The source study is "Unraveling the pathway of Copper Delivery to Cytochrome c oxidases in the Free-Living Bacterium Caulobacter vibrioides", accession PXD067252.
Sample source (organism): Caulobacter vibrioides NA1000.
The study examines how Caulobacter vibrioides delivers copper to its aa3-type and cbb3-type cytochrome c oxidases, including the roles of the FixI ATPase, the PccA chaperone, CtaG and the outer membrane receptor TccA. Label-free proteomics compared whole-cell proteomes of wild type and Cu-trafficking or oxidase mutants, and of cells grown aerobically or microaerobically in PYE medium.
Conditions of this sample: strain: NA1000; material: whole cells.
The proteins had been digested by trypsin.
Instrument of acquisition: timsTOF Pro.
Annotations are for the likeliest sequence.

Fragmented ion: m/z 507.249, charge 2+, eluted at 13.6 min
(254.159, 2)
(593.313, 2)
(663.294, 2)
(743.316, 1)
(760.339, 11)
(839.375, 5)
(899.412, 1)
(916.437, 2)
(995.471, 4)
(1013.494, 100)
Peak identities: 663.294 (y7), 760.339 (y8 +P), 916.437 (y9 +R), 254.159 (b2 +PR), 593.313 (b7), 839.375 (b9 +MD), 743.316 (y8-NH3), 899.412 (y9-NH3), 1013.494 (precursor)
Proposed peptide: PRPGGGAMDR (0.99)
Calculated monoisotopic mass: 1012.4872 Da
Backbone bonds with an ion: 5 of 9
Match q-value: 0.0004
Organism: Caulobacter vibrioides
Precursor neutral mass: 1012.483 Da
Residues the ladder does not order: G4-A7, M8-D9